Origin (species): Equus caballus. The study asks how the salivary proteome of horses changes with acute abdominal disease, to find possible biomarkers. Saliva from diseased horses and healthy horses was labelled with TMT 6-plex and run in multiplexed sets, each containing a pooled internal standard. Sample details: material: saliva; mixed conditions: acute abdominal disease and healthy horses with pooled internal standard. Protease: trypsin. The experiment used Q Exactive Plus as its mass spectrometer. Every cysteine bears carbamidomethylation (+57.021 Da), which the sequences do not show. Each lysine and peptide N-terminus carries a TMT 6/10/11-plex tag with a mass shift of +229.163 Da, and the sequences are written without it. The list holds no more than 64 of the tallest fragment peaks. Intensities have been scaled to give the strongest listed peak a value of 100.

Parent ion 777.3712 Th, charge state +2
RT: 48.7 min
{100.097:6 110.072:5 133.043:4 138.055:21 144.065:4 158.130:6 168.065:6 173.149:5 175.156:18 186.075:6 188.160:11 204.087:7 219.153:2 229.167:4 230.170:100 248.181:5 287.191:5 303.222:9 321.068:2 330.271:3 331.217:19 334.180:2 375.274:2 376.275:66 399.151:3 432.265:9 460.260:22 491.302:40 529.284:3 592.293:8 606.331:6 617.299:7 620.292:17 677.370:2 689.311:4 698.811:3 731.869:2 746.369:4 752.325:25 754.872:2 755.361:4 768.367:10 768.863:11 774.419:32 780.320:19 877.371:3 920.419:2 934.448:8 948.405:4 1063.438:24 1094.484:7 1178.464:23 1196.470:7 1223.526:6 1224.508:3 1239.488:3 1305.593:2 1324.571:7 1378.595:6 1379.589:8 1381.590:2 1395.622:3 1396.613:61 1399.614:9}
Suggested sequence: TECCPADDK
Certainty: 99%
Modifications: only the fixed ones
Elemental formula: C57[13C]8H106N14[15N]2O23S2
Explained intensity: 65%
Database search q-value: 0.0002
Protein: Albumin (ALB, P35747)
Species: Equus caballus
Residues the ladder does not order: none
Labelled peaks: 133.043 [imm. C(cam)]; 230.170 [cleaved tag]; 303.222 [a1]; 321.068 [internal-CC]; 331.217 [b1]; 376.275 [y1]; 399.151 [internal-PADD]; 432.265 [a2]; 460.260 [b2]; 491.302 [y2]; 592.293 [a3]; 606.331 [y3]; 620.292 [b3]; 677.370 [y4]; 752.325 [a4]; 768.367 [precursor-H2O++]; 768.863 [precursor-NH3++]; 774.419 [y5]; 780.320 [b4]; 877.371 [b5]; 920.419 [a6]; 934.448 [y6]; 948.405 [b6]; 1063.438 [b7]; 1094.484 [y7]; 1178.464 [b8]; 1223.526 [y8]